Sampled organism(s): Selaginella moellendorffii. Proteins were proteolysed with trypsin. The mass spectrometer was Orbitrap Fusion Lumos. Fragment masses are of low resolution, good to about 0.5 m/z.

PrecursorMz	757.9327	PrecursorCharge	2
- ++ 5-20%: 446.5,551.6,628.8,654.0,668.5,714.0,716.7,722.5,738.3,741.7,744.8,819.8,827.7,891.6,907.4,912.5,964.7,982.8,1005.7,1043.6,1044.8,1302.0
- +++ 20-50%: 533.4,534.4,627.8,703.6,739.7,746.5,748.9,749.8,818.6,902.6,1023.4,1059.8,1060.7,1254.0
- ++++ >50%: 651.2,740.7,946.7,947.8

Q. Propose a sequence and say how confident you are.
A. TIAGLIQDGISAISR, 99%

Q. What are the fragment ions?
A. y4 at 446.5 | y5 at 533.4 | b6-H2O at 551.6 | y13++ at 651.2 | y7 at 703.6 | precursor-H2O++ at 748.9 | y8 at 818.6 | y9 at 946.7 | y9 13C at 947.8 | b10-H2O at 964.7 | b10 at 982.8 | y10 at 1059.8 | b13 at 1254.0

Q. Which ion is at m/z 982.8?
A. m/z 982.8 is b10: the first 10 residues (TIAGLIQDGI), charge 1+.

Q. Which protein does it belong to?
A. SAC domain-containing protein (SELMODRAFT_173342, D8RQA4), residues 463 to 477.

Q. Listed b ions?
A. b10 and b13.

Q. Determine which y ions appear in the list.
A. y4, y5, y7, y8, y9, y10 and y13.